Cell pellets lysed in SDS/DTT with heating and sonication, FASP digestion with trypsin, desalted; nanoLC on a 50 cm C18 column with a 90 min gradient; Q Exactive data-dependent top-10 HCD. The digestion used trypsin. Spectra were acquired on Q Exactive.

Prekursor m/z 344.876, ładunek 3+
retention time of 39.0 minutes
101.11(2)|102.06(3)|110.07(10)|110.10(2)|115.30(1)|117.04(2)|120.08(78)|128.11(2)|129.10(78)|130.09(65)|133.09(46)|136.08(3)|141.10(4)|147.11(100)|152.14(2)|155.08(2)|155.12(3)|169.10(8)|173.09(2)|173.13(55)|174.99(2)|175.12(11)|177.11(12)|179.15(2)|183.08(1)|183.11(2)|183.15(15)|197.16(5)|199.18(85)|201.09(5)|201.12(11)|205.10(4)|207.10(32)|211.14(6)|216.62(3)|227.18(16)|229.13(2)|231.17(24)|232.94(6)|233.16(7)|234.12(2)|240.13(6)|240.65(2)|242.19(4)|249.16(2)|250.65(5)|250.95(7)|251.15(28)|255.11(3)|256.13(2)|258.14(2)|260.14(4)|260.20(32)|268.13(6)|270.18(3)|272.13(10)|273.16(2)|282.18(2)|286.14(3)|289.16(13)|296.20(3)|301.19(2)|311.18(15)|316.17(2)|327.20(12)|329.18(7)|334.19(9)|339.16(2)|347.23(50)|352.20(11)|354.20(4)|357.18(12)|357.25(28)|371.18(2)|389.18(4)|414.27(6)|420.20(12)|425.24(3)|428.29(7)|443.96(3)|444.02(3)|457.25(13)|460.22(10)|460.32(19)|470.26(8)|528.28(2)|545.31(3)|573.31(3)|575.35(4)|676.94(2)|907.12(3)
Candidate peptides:
- MKEALLSLK [high]
Chemical formula: C46H85N11O13S; Share of listed intensity explained: 35%; Backbone bonds with an ion: 7 of 8; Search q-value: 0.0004; Residues the ladder does not order: M1-K2
Peak annotations: y1 (147.11) | y2 (260.20) | y3 (347.23) | y4 (460.32) | b2 (260.14) | b3 (389.18) | b4 (460.22) | b5 (573.31) | y1-H2O (129.10) | y1-NH3 (130.09) | y2-H2O (242.19) | b3-H2O (371.18) | a5 (545.31) | internal KEA (329.18) | imm K (101.11) | imm E (102.06)